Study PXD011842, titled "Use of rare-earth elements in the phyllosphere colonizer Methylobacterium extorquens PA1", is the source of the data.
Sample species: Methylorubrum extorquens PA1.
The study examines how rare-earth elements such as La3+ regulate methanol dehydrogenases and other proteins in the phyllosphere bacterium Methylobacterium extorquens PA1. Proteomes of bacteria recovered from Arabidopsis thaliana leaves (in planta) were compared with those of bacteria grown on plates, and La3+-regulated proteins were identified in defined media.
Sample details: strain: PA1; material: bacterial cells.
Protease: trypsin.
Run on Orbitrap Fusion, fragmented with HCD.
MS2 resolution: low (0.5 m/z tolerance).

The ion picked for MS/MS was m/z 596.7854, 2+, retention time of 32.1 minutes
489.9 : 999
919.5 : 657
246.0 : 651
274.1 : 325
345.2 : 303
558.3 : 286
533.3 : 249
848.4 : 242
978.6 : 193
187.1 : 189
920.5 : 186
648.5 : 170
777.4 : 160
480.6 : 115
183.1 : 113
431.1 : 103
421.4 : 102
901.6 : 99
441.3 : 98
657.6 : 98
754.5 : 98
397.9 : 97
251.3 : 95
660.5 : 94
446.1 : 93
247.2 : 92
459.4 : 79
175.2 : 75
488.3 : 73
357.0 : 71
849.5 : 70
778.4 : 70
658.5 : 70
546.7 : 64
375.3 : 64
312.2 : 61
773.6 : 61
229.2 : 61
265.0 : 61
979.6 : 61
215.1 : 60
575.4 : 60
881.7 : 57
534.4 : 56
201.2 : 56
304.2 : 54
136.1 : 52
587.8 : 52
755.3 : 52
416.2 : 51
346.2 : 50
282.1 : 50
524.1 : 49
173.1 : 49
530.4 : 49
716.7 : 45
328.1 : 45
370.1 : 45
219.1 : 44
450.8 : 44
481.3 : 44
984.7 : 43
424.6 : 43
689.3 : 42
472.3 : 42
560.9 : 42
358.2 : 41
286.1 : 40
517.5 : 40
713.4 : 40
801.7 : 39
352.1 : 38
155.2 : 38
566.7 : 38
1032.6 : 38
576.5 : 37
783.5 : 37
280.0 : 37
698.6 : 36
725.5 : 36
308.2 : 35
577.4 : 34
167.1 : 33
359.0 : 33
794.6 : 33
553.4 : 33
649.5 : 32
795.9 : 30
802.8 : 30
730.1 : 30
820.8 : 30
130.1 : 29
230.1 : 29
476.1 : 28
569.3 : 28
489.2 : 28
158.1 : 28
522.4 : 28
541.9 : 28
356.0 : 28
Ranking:
  C(+57.02)LAAEDGTSLR - very high
Precursor mass error: +0.7 ppm; Intensity explained: 39%; Bonds covered: 8 of 10; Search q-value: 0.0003
Identified fragments: 158.1 y1-NH3+; 175.2 y1+; 246.0 a2+; 274.1 b2+; 345.2 b3+; 375.3 y3+; 416.2 b4+; 533.3 y5+; 534.4 y5+ isotope; 648.5 y6+; 649.5 y6+ isotope; 660.5 b6+; 777.4 y7+; 778.4 y7+ isotope; 848.4 y8+; 849.5 y8+ isotope; 901.6 y9-H2O+; 919.5 y9+; 920.5 y9+ isotope; 1032.6 y10+